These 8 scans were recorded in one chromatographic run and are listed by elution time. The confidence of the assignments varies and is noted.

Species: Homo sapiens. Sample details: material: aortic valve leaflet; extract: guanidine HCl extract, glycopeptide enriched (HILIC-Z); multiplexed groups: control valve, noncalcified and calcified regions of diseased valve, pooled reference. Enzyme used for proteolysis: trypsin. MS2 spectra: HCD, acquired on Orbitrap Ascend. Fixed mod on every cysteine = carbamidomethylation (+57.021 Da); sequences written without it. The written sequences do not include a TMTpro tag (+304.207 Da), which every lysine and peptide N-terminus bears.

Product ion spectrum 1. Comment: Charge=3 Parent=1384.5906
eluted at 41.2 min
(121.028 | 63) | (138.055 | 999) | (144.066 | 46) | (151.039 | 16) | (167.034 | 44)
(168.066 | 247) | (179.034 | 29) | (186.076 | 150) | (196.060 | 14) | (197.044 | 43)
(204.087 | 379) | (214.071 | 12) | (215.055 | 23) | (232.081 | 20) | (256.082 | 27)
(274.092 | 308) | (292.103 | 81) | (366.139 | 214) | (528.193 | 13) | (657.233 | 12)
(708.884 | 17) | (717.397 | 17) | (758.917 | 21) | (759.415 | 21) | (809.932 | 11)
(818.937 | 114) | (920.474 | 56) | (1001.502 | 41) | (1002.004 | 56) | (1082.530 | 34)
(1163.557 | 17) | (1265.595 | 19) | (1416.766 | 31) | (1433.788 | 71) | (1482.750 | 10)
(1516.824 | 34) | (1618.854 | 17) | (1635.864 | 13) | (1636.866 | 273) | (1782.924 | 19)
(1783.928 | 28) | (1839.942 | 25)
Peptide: not identified

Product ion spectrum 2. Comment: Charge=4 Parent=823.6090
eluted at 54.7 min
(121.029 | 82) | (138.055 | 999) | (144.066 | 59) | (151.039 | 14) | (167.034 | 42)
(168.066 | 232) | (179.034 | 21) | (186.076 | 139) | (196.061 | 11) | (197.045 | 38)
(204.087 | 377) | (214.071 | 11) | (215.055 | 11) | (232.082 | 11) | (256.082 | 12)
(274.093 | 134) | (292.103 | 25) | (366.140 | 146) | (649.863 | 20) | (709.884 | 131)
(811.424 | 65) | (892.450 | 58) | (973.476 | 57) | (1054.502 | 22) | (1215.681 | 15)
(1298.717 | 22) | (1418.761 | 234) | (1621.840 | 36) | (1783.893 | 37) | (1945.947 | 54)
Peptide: unidentified

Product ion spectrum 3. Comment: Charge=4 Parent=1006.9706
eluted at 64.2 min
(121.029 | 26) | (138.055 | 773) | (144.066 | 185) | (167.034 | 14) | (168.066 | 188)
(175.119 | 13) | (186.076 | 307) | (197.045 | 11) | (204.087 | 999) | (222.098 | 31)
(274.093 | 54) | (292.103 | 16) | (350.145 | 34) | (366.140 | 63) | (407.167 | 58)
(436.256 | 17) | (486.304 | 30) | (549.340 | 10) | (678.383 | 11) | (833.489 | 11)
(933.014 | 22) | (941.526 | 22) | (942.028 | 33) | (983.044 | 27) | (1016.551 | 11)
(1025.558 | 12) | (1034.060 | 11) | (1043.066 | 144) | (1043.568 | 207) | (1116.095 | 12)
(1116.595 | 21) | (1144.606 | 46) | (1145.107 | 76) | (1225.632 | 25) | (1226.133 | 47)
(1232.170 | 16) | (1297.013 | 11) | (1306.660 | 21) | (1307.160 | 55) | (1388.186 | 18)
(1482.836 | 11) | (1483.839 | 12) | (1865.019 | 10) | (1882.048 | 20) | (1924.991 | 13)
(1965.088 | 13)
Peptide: MIEN[Glycan:HexNAc6Hex3Fuc1NeuAc1]GSLSFLPTLR picked at isotope +1, probable
Elemental formula: C161[13C]7H276N26[15N]2O81S; Residues whose order the peaks leave open: N4-L7, S8-L10, P11-L13
Peak annotations:
y1: 175.119
y4: 486.304
y7: 833.489
b1: 436.256
b2: 549.340
b3: 678.383
HexNAc fragment: 138.055
HexNAc fragment: 144.066
HexNAc-2H2O: 168.066
HexNAc-H2O: 186.076
HexNAc: 204.087
NeuAc-H2O: 274.093
NeuAc: 292.103
HexHexNAc: 366.140
Y0++: 941.526
Y1++: 1043.066
Y1+Fuc++: 1116.095
Y2++: 1144.606
Y3++: 1225.632
Y4++: 1306.660
Y0: 1882.048
Y0++ 13C: 942.028
Y1++ 13C: 1043.568
Y1+Fuc++ 13C: 1116.595
Y2++ 13C: 1145.107
Y3++ 13C: 1226.133
Y4++ 13C: 1307.160

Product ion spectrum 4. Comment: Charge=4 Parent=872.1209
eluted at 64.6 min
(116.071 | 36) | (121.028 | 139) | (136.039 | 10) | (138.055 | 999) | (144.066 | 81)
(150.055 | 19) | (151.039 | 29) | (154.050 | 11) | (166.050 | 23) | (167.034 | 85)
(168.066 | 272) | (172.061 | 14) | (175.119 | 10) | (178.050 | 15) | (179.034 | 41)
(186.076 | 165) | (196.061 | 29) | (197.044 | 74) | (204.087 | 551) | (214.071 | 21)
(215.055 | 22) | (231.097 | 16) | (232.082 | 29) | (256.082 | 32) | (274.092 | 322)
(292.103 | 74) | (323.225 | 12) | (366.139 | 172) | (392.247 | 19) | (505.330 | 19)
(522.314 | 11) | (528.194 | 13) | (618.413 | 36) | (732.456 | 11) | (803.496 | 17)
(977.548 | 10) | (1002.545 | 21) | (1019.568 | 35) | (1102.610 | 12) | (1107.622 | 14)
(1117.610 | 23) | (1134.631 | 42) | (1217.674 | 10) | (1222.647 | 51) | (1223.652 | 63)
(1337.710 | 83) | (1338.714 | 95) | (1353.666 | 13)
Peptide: SIINATDP, glycosylated (about 2351 Da of glycan, composition uncertain), probable
Peak annotations:
y1: 116.071
y2: 231.097
b1: 392.247
b2: 505.330
b3: 618.413
b4: 732.456
b5: 803.496
b7: 1019.568
b7-NH3: 1002.545
HexNAc fragment: 138.055
HexNAc fragment: 144.066
HexNAc-2H2O: 168.066
HexNAc-H2O: 186.076
HexNAc: 204.087
NeuAc-H2O: 274.092
NeuAc: 292.103
HexHexNAc: 366.139
Hex2HexNAc: 528.194
Y0: 1134.631
Y1: 1337.710
Y1 13C: 1338.714

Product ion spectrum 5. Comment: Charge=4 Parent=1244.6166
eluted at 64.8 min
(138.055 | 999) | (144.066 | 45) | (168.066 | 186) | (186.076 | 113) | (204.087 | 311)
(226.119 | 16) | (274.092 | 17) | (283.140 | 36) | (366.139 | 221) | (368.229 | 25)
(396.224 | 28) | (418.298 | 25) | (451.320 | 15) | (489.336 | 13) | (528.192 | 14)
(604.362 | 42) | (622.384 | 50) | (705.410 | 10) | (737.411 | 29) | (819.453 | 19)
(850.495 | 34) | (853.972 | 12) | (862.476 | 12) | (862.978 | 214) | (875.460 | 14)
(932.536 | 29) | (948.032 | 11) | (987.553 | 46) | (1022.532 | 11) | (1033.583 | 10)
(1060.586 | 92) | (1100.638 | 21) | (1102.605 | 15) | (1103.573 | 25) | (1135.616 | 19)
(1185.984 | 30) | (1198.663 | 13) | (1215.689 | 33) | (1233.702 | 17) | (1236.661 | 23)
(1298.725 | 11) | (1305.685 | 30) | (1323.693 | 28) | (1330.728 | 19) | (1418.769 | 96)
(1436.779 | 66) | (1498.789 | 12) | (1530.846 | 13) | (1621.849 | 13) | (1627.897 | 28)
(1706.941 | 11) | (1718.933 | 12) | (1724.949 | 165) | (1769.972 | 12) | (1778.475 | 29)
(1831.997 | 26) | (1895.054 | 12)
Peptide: not identified

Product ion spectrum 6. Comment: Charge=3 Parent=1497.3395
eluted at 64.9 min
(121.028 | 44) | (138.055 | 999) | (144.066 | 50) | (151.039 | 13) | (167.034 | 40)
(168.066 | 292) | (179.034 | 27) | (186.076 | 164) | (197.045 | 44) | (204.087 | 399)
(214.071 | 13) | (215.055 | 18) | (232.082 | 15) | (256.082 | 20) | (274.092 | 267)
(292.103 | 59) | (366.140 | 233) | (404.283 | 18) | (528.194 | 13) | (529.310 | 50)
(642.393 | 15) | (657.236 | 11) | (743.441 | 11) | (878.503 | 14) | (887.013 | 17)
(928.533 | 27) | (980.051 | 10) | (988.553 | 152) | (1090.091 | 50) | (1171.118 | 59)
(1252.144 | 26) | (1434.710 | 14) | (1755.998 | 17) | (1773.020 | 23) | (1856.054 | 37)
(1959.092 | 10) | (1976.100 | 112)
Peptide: VEAAQNLTLPGSLR, glycosylated (about 2717 Da of glycan, composition uncertain), probable
Peak annotations:
y5: 529.310
y6: 642.393
y7: 743.441
b1: 404.283
HexNAc fragment: 138.055
HexNAc fragment: 144.066
HexNAc-2H2O: 168.066
HexNAc-H2O: 186.076
HexNAc: 204.087
NeuAc-H2O: 274.092
NeuAc: 292.103
HexHexNAc: 366.140
Hex2HexNAc: 528.194
HexHexNAcNeuAc: 657.236
Y0++: 887.013
Y1++: 988.553
Y2++: 1090.091
Y3++: 1171.118
Y4++: 1252.144
Y0: 1773.020
Y1: 1976.100

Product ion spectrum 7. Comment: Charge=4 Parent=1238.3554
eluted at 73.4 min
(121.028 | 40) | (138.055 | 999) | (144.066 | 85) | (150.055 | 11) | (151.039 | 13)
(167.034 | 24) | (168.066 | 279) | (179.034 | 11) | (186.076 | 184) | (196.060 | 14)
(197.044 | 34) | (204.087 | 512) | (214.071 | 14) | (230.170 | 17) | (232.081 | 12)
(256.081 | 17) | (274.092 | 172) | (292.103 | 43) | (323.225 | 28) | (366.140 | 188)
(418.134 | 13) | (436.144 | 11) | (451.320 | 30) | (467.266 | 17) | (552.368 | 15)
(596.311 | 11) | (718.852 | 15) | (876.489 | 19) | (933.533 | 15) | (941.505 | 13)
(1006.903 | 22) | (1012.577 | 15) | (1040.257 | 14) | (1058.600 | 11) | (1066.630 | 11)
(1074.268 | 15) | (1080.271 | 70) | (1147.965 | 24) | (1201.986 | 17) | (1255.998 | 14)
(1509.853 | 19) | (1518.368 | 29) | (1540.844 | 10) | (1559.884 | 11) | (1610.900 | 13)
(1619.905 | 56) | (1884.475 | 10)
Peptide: VDKDLQSLEDILHQVEN[Glycan:HexNAc4Hex5NeuAc1]K picked at isotope +1, probable
Elemental formula: C188[13C]21H345N33[15N]6O95; Residues whose order the peaks leave open: V1-D4, L5-E9, H13-N17
Peak annotations:
y1: 451.320
y6: 1058.600
y9+++: 467.266
b4: 1066.630
b10++: 876.489
b9-NH3: 1619.905
HexNAc fragment: 138.055
HexNAc fragment: 144.066
HexNAc-2H2O: 168.066
HexNAc-H2O: 186.076
HexNAc: 204.087
NeuAc-H2O: 274.092
NeuAc: 292.103
HexHexNAc: 366.140
Y0+++: 1012.577
Y1+++: 1080.271
Y2+++: 1147.965
Y3+++: 1201.986
Y4+++: 1255.998
Y0++: 1518.368

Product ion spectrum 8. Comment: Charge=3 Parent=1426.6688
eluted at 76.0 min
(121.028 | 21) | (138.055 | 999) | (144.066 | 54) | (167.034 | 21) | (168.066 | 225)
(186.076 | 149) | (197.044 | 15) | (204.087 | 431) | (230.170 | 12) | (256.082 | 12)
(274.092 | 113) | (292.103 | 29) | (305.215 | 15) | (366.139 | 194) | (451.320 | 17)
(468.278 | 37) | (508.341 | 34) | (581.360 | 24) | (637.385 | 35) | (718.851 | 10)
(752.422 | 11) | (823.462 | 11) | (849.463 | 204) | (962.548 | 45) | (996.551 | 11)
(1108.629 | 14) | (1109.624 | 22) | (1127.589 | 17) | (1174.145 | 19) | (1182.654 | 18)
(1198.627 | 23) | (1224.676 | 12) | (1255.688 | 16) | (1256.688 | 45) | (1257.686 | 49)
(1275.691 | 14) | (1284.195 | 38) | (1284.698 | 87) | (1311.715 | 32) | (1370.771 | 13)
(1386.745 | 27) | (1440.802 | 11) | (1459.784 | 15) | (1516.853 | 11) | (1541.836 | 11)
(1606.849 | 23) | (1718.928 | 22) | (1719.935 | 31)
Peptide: YLGN[Glycan:HexNAc4Hex5NeuAc1]ATAIFFLPDEGK, probable
Elemental formula: C172[13C]14H291N25[15N]4O83; Residues whose order the peaks leave open: G3-N4, A7-I8, P12-D13
Peak annotations:
y1: 451.320
y2: 508.341
y3: 637.385
y5: 849.463
y6: 962.548
y7: 1109.624
y8: 1256.688
y10: 1440.802
b1: 468.278
b2: 581.360
b4: 752.422
b5: 823.462
b8: 1108.629
b9: 1255.688
HexNAc fragment: 138.055
HexNAc fragment: 144.066
HexNAc-2H2O: 168.066
HexNAc-H2O: 186.076
HexNAc: 204.087
NeuAc-H2O: 274.092
NeuAc: 292.103
HexHexNAc: 366.139
Y0++: 1182.654
Y1++: 1284.195
whole tag: 305.215
y8 13C: 1257.686
Y1++ 13C: 1284.698